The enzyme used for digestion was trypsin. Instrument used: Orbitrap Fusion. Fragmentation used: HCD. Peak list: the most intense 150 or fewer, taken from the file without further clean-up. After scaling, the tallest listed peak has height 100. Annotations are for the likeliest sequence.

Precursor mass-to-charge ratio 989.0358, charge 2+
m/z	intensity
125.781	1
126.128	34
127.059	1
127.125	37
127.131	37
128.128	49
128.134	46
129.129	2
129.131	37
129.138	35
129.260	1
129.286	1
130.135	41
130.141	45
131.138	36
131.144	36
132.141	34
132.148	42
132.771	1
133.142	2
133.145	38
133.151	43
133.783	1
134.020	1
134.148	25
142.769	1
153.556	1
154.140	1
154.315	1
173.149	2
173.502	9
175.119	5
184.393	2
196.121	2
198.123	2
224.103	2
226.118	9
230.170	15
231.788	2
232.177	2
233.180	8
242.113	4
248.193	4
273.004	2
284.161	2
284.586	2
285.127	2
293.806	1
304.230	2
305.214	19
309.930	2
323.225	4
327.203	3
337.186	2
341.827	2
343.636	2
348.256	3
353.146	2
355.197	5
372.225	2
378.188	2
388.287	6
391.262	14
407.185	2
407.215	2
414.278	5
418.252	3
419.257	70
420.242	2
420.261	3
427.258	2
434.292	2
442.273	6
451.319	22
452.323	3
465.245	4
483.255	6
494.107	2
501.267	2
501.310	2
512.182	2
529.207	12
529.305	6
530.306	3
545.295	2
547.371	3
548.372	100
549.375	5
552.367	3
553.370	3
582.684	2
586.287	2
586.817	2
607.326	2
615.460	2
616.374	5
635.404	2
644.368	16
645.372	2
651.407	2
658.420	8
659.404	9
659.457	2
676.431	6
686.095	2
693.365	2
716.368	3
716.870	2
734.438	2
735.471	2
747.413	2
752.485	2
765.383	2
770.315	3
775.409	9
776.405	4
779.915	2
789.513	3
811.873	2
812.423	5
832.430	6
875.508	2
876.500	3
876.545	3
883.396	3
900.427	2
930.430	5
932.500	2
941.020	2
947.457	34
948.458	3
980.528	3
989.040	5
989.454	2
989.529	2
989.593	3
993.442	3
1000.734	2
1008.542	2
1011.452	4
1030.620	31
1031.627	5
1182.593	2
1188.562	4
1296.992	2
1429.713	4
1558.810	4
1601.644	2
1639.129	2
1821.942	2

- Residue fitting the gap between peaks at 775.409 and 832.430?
  Peak-to-peak difference 57.021; matches glycine (G), residue mass 57.021.

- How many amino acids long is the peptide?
  13 amino acid residues.

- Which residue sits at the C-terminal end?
  Lysine, symbol K.

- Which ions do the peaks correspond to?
  451.319 (y(1) +K[TMTpro]) | 548.372 (y(2) +P) | 676.431 (y(3) +Q) | 789.513 (y(4) +L) | 876.545 (y(5) +S) | 1030.620 (y(7) +PG) | 1558.810 (y(12)) | 779.915 (y(12)++) | 419.257 (b(1) +[TMTpro]-N) | 644.368 (b(3) +PQ) | 775.409 (b(4) +M) | 832.430 (b(5) +G) | 947.457 (b(6) +D) | 1188.562 (b(9) +PGS) | 1429.713 (b(11) +LQ) | 434.292 (y(1)-NH3) | 658.420 (y(3)-H2O) | 659.404 (y(3)-NH3) | 930.430 (b(6)-NH3) | 391.262 (a(1)) | 616.374 (a(3)) | 747.413 (a(4)) | 980.528 (parent-NH3++) | 989.040 (parent++) | 198.123 (int PQ-CO) | 224.103 (int PGS-H2O) | 226.118 (int PQ) | 242.113 (int PGS) | 355.197 (int PGSL) | 483.255 (int PGSLQ) | 529.207 (int PQMGD) | 305.214 (intact tag) | 126.128 (reporter ion) | 127.125 (reporter ion) | 127.131 (reporter ion) | 128.128 (reporter ion) | 128.134 (reporter ion) | 129.129 (reporter ion) | 129.131 (reporter ion) | 129.138 (reporter ion) | 130.135 (reporter ion) | 130.141 (reporter ion) | 131.138 (reporter ion) | 131.144 (reporter ion) | 132.141 (reporter ion) | 132.148 (reporter ion) | 133.142 (reporter ion) | 133.145 (reporter ion) | 133.151 (reporter ion) | 134.148 (reporter ion) | 420.261 (b(1) iso1) | 452.323 (y(1) iso1) | 549.375 (y(2) iso1) | 645.372 (b(3) iso1) | 948.458 (b(6) iso1) | 1031.627 (y(7) iso1)

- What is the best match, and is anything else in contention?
  [TMTpro]-NPQMGDPGSLQPK[TMTpro]
Assignment confidence: 99%

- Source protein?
  Formin-binding protein 1-like (Fnbp1l, Q2HWF0), residues 438 to 450.

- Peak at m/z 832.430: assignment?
  It is b(5) at m/z 832.430: the first 5 residues (NPQMG), charge 1+.

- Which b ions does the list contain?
  b1, b3, b4, b5, b6, b9 and b11.

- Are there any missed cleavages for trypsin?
  No site was missed.